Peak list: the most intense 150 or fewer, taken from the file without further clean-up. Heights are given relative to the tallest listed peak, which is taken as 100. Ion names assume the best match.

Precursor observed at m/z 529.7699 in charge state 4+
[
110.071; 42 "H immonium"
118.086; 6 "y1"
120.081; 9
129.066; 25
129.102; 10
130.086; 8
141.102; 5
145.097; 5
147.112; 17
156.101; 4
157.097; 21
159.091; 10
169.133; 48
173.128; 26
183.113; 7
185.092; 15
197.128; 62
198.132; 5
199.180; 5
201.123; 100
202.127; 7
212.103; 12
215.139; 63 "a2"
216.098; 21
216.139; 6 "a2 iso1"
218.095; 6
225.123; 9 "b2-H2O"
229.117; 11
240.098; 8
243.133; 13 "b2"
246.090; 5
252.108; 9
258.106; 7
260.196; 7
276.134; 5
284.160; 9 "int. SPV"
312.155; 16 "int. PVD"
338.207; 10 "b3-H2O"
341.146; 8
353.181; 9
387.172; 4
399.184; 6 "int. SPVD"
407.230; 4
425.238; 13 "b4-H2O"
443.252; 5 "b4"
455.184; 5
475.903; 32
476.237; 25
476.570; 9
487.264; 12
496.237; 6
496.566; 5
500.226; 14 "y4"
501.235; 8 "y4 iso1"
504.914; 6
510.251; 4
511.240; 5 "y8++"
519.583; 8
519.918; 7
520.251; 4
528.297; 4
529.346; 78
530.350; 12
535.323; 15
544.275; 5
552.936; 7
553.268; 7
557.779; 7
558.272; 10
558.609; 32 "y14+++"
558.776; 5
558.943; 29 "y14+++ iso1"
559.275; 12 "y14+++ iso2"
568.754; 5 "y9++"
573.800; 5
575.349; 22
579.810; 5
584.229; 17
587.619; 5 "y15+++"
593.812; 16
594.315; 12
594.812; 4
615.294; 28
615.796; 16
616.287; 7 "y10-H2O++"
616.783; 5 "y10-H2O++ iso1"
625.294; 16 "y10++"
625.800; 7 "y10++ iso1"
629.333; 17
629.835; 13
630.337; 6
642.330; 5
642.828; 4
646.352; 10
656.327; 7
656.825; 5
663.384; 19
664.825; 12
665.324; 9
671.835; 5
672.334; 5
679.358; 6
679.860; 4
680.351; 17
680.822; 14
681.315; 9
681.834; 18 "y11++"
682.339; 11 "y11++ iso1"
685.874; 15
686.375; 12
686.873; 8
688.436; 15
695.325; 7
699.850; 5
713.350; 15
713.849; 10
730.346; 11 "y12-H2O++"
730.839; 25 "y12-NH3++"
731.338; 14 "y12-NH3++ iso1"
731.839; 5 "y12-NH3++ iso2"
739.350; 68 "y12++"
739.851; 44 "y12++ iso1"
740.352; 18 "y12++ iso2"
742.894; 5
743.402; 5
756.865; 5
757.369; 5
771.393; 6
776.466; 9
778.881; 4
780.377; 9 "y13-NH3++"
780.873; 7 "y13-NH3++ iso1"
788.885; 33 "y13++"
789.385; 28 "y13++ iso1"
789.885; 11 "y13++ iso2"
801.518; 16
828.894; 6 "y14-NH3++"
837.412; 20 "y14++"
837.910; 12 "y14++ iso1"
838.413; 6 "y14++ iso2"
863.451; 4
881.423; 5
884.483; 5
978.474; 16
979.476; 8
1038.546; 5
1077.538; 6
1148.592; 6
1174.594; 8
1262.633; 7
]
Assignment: EILSPVDIIDRNNHHNMV
Probability correct: 99%
Modifications: none
Precursor error: -1.2 ppm
Share of listed intensity explained: 35%
Backbone bonds with an ion: 11 of 17
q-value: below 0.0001
Protein: Phospholipid phosphatase 3 (Plpp3, Q99JY8)
Taxon: Mus musculus
Measured neutral mass: 2115.050 Da
Order not fixed by the main ion series: E1-I2, R11-H14, H15-M17

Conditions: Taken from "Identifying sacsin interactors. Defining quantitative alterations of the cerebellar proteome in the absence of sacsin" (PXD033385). Organisms in this study: Homo sapiens and Mus musculus. Enzyme used for proteolysis: trypsin. Fragment ions were generated by HCD.